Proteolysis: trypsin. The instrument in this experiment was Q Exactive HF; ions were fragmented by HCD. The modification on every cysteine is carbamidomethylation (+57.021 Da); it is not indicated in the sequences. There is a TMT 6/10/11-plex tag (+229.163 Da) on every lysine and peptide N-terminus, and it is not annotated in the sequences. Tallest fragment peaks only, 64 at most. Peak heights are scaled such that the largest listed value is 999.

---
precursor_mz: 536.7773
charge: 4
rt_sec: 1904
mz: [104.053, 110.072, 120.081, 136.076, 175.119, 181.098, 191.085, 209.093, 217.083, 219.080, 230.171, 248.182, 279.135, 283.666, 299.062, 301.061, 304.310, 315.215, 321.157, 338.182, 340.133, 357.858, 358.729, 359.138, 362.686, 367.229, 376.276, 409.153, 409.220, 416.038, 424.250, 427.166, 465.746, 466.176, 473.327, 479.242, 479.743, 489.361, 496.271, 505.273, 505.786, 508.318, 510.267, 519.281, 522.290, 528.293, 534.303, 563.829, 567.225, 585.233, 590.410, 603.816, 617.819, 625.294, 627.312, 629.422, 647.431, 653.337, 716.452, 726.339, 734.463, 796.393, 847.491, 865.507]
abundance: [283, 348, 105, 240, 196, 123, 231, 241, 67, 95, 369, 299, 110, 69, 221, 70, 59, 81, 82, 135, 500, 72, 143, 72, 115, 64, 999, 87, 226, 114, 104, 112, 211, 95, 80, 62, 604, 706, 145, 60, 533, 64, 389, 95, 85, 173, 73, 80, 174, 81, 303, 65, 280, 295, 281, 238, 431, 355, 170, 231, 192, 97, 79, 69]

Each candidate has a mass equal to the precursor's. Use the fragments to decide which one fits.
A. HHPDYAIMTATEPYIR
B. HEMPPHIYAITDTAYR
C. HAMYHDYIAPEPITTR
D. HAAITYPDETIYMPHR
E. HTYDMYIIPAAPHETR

Option B. Matched ions (b and y): 2 for A, 14 for B, 2 for C, 2 for D and 3 for E.

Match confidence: near certain, 99%
Peak annotations: 479.74 b6 2+; 510.27 y4; 230.17 intact tag; 653.34 b9 2+; 110.07 immonium H; 625.29 y5; 104.05 immonium M; 627.31 b3; 617.82 b8 2+; 136.08 immonium Y; 726.34 y6; 409.22 y3; 175.12 y1; 496.27 b2; 338.18 y2; 362.69 b4 2+; 321.16 y2-NH3; 357.86 b7 3+; 367.23 b1